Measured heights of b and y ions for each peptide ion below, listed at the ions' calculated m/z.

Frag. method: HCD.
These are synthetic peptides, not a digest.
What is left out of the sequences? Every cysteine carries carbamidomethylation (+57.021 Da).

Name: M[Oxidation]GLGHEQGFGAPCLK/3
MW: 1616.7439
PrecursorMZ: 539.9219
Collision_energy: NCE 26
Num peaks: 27
147.11 118 y1
205.06 97 b2
259.14 154 y4++
260.20 52 y2
318.15 96 b3
385.17 91 b7++
396.71 90 y7++
413.68 122 b8++
420.23 28 y3
487.21 69 b9++
512.23 35 b5
515.72 104 b10++
517.28 688 y4
551.24 29 b11++
588.32 111 y5
622.30 69 y11++
641.27 37 b6
645.34 999 y6
650.81 372 y12++
707.35 177 y13++
735.86 374 y14++
769.33 36 b7
792.41 140 y7
826.35 161 b8
849.43 521 y8
977.49 34 y9
1106.53 41 y10

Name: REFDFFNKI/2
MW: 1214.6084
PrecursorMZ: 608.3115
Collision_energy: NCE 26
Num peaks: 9
132.10 85 y1
260.20 264 y2
374.24 159 y3
548.25 397 b4
668.38 208 y5
695.31 487 b5
842.38 849 b6
956.43 999 b7
1084.52 104 b8

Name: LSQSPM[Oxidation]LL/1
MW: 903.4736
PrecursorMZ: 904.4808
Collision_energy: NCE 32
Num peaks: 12
201.12 18 b2
245.19 25 y2
329.18 23 b3
392.22 95 y3
416.21 67 b4
489.27 999 y4
513.27 21 b5
576.31 132 y5
660.30 73 b6
704.36 10 y6
773.39 46 b7
791.40 9 y7

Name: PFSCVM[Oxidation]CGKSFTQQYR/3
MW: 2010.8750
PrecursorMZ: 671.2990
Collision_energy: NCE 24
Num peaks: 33
175.12 23 y1
245.13 265 b2
332.16 63 b3
338.18 16 y2
348.18 5 y5++
465.23 11 y7++
466.24 26 y3
492.19 30 b4
529.27 10 y8++
542.22 12 b9++
557.79 23 y9++
585.74 29 b10++
591.26 32 b5
594.30 37 y4
637.80 44 y10++
659.27 32 b11++
695.35 79 y5
709.80 9 b12++
711.32 93 y11++
738.29 26 b6
760.85 78 y12++
837.86 5 b14++
840.87 132 y13++
842.42 56 y6
884.38 999 y14++
898.33 11 b7
929.45 133 y7
955.35 18 b8
957.92 386 y15++
1057.54 9 y8
1083.44 13 b9
1114.56 11 y9
1274.59 14 y10

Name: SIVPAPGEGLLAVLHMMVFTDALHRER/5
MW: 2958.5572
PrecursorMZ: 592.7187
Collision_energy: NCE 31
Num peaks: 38
175.12 69 y1
201.12 999 b2
300.19 336 b3
304.16 10 y2
382.20 24 y9+++
391.23 280 y6++
397.24 55 b4
448.74 10 y7++
468.28 119 b5
499.26 36 y8++
548.27 318 y13+++
565.33 22 b6
572.80 93 y9++
585.96 212 y14+++
597.32 7 y4
618.99 297 y15+++
622.33 235 y10++
642.67 800 y16+++
680.36 622 y17+++
687.85 222 y11++
718.06 69 y18+++
737.06 233 y19+++
751.40 23 b8
753.37 355 y12++
780.08 45 y20+++
781.44 41 y6
799.08 123 y21+++
808.42 146 b9
821.90 411 y13++
831.43 462 y22+++
855.11 48 y23+++
878.44 256 y14++
921.50 56 b10
927.98 155 y15++
963.50 156 y16++
1020.04 113 y17++
1105.09 22 y19++
1198.12 20 y21++

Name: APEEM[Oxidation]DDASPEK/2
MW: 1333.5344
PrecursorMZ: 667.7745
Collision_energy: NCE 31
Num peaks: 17
147.11 96 y1
169.10 157 b2
298.14 76 b3
373.21 315 y3
427.18 48 b4
454.69 35 y8++
460.24 92 y4
531.28 123 y5
632.26 999 y11++
646.30 57 y6
761.33 61 y7
804.27 46 b7
908.37 92 y8
962.34 62 b9
1037.41 152 y9
1166.45 162 y10
1188.44 52 b11

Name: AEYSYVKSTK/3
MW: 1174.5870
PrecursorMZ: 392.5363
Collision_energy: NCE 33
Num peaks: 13
147.11 576 y1
201.09 421 b2
248.16 251 y2
281.68 35 y5++
335.19 999 y3
363.21 243 y6++
406.73 340 y7++
463.29 974 y4
488.26 139 y8++
562.36 862 y5
725.42 631 y6
812.45 960 y7
975.51 28 y8

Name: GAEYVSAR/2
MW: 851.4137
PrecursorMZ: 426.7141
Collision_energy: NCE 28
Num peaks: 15
129.07 450 b2
175.12 100 y1
216.63 60 y4++
246.16 96 y2
258.11 265 b3
298.16 24 y5++
333.19 760 y3
362.68 5 y6++
398.20 9 y7++
421.17 54 b4
432.26 832 y4
520.24 14 b5
595.32 999 y5
607.27 4 b6
724.36 390 y6

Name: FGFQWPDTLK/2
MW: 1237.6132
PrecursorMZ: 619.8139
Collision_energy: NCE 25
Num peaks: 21
147.11 74 y1
205.10 196 b2
260.20 45 y2
287.17 14 y5++
352.17 185 b3
361.24 90 y3
380.21 3 y6++
444.23 87 y7++
476.27 54 y4
480.22 261 b4
517.77 239 y8++
546.28 30 y9++
573.32 999 y5
666.30 203 b5
759.40 979 y6
763.36 13 b6
878.38 16 b7
887.46 313 y7
979.43 17 b8
1034.53 104 y8
1091.55 193 y9

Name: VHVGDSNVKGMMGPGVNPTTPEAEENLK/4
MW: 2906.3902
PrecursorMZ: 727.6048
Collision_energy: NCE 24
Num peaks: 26
147.11 140 y1
237.13 268 b2
336.20 137 b3
465.23 792 y8++
515.76 111 y9++
560.60 85 b17+++
614.81 333 y11++
626.64 70 b19+++
628.30 207 b12++
632.33 68 y5
656.81 180 b13++
671.83 122 y12++
703.36 725 y6
705.34 85 b14++
721.36 96 y13++
733.85 472 b15++
783.38 526 b16++
808.39 116 b8
832.40 186 y7
840.40 676 b17++
892.43 112 y17++
929.46 999 y8
986.46 93 y19++
989.98 186 b20++
1030.51 287 y9
1228.61 166 y11

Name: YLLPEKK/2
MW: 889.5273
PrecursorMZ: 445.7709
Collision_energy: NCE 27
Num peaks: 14
147.11 41 y1
251.16 14 y4++
275.21 226 y2
277.15 836 b2
307.70 76 y5++
364.24 23 y6++
390.24 78 b3
404.25 30 y3
487.29 5 b4
501.30 883 y4
614.39 999 y5
616.33 22 b5
727.47 207 y6
744.43 3 b6

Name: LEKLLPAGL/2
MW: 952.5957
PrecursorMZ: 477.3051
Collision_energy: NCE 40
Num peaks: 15
132.10 999 y1
189.12 786 y2
243.13 225 b2
260.16 185 y3
347.73 12 b6++
357.21 845 y4
371.23 335 b3
470.30 121 y5
484.31 657 b4
597.40 244 b5
694.45 13 b6
711.48 82 y7
765.49 16 b7
822.51 24 b8
840.52 26 y8

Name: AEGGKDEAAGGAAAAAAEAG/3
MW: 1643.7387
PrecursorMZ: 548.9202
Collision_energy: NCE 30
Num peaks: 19
147.08 450 y2
201.09 449 b2
258.11 75 b3
379.67 51 b8++
415.19 73 b9++
472.21 272 b11++
507.73 479 b12++
543.25 651 b13++
558.25 97 b6
578.77 999 b14++
614.28 762 b15++
649.80 373 b16++
687.29 57 b7
758.33 226 b8
829.37 104 b9
886.39 67 b10
943.41 81 b11
1014.45 92 b12
1085.49 58 b13

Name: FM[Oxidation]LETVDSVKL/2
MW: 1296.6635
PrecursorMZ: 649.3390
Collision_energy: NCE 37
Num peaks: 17
132.10 82 y1
260.20 838 y2
281.17 14 y5++
295.11 999 b2
359.27 90 y3
408.20 193 b3
446.30 185 y4
537.24 62 b4
561.32 222 y5
638.29 32 b5
660.39 98 y6
737.35 11 b6
761.44 244 y7
890.48 266 y8
1003.57 361 y9
1150.60 26 y10
1166.58 10 b10